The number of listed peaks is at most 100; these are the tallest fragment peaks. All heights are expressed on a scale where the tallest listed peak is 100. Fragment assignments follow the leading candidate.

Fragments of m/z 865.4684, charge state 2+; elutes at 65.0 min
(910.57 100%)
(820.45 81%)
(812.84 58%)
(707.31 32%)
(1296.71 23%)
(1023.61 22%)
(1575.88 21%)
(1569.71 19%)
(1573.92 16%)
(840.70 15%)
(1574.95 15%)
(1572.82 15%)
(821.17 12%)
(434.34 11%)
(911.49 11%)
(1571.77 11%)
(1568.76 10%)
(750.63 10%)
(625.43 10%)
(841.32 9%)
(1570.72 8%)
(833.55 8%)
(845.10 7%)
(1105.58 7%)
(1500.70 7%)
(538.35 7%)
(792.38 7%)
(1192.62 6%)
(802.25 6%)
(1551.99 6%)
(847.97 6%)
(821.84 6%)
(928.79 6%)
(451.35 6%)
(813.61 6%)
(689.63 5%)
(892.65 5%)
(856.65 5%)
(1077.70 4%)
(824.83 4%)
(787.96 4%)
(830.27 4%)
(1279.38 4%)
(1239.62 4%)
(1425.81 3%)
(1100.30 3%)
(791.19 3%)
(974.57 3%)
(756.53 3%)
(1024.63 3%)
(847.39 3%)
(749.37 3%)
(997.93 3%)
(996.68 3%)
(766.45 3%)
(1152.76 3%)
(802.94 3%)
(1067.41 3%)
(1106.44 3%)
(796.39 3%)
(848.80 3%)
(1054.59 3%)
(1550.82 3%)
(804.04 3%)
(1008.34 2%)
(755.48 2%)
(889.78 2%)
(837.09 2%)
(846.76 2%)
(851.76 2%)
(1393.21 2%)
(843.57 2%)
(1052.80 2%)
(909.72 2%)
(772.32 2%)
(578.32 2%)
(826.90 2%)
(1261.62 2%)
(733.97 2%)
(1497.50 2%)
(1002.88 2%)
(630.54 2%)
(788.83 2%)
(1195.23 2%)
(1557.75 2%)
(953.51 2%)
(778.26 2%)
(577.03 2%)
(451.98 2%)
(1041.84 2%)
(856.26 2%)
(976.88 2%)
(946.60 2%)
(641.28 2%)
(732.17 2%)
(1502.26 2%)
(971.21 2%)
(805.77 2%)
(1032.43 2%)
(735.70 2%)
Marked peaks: 451.35 y_1 +K[TMTpro]; 538.35 y_2 +S; 625.43 y_3 +S; 756.53 y_4 +M; 910.57 y_6 +PG; 1023.61 y_7 +L; 1152.76 y_8 +E; 1239.62 y_9 +S; 1296.71 y_10 +G; 578.32 b_3 +[TMTpro]-EGS; 707.31 b_4 +E; 820.45 b_5 +L; 974.57 b_7 +PG; 1105.58 b_8 +M; 1192.62 b_9 +S; 796.39 y_5-NH3; 1261.62 b_10-H2O; 434.34 b_1 or y_1-NH3; 911.49 y_6 isotope; 1024.63 y_7 isotope; 1106.44 b_8 isotope
Putative IDs: {"[TMTpro]-EGSELPGMSSK[TMTpro]": "99%"}
Theoretical neutral mass: 1728.9213 Da
Mass error: +0.5 ppm
Cleavages seen: 9 of 10
Source protein: Interphotoreceptor matrix proteoglycan 1 (Impg1, Q8R1W8)
Location: 425-435
Neutral mass: 1728.922 Da

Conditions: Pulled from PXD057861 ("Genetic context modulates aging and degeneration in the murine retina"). Sample organism: Mus musculus. Recorded for this sample: material: retina; mixed conditions: nine mouse strains at 4, 12 and 18 months, both sexes, plus pooled carrier channel. Protease: trypsin. The peptide ions were fragmented by CID; the mass spectrometer was Orbitrap Eclipse. The fragment scans are low resolution (about ±0.5 m/z).